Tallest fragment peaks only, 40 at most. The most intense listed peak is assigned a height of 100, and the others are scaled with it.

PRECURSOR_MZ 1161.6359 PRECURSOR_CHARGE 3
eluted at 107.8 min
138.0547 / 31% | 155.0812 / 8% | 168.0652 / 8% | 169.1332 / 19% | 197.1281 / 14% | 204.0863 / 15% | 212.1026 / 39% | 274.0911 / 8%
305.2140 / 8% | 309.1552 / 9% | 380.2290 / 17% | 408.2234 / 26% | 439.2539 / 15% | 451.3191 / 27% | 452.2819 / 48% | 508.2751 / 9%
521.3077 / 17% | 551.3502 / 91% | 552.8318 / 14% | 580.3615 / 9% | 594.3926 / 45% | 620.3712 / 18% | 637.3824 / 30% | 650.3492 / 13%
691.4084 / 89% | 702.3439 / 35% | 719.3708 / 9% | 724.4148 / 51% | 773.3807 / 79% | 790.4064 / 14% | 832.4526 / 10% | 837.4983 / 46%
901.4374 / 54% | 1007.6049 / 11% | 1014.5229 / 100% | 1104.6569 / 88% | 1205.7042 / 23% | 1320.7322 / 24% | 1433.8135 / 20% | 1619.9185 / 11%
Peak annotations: y1 +K(tmtpro) 451.3191, y2 +E 580.3615, y3 +G 637.3824, y4 +S 724.4148, y5 +L 837.4983, y7 +GI 1007.6049, y8 +P 1104.6569, y8 2+ 552.8318, y9 +T 1205.7042, y10 +D 1320.7322, y11 +I 1433.8135, y13 +SV 1619.9185, b1 +(tmtpro)-F 452.2819, b2 +V 551.3502, b3 +C(triox) 702.3439, b4 +A 773.3807, b5 +Q 901.4374, b6 +L 1014.5229, int PG 155.0812, int PV-CO 169.1332, int PV 197.1281, int PN 212.1026, int PNP 309.1552, int PNPV 408.2234, int PVLE 439.2539, int PNPVL 521.3077, int PNPVLE 650.3492, cleaved tag 305.2140
Suggested sequence: (tmtpro)-FVC(triox)AQLPNPVLESISVIDTPGILSGEK(tmtpro) [good, 90%]
Modifications: a TMTpro tag on the N-terminus, trioxidation on C3 and a TMTpro tag on K27
Formula: C143[13C]14H258N32[15N]4O49S
Theoretical neutral mass: 3481.8875 Da
Precursor mass error: -0.5 ppm
Bond coverage: 17 of 26
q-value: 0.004
Species: Homo sapiens

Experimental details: Sample source (organism): Homo sapiens. Proteolysis was carried out with trypsin. The measurements used Orbitrap Exploris 480 as the mass spectrometer and HCD for fragmentation.